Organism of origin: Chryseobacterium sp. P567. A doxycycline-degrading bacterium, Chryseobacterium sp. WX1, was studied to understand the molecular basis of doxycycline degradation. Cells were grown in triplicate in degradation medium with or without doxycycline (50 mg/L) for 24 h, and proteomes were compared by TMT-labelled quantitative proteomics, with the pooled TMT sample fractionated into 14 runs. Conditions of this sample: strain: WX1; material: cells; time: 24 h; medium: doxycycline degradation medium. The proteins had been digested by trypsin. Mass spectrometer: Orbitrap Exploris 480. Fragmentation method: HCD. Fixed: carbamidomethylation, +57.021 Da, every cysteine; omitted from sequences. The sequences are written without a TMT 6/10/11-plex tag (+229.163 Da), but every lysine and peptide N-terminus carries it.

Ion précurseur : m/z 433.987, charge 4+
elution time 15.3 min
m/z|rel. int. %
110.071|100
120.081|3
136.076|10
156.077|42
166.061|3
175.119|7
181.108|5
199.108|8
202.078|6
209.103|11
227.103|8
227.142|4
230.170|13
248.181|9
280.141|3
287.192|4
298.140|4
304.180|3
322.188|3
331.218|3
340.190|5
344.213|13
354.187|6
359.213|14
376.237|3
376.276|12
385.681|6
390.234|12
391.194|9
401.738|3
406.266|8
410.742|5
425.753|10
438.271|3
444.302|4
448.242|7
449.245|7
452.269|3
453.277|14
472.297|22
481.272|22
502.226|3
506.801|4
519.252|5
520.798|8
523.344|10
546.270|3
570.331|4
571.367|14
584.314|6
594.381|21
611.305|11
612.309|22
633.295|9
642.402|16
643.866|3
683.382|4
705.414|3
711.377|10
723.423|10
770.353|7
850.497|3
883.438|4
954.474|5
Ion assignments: imm. H 110.071, b2 472.297, b4 642.402, b1 359.213, b3 571.367, whole tag 230.170, b5(2+) 390.234, AH internal 209.103, b6(2+) 425.753, y5 633.295, y3 391.194, y1 175.119, y6 770.353, y6(2+) 385.681, y8 954.474, y4 519.252, AH-CO internal 181.108, y7 883.438, a2 444.302, AHA internal 280.141, y9(2+) 546.270, y4-NH3 502.226, HAI internal 322.188, a1 331.218, b6 850.497
Peptide candidates:
* ELVAHAIHNQSER, 99%
Modifications: only the fixed ones; Formula: C71[13C]4H122N23[15N]O23; Explained intensity: 47%; Stretches of unproven order: S11-E12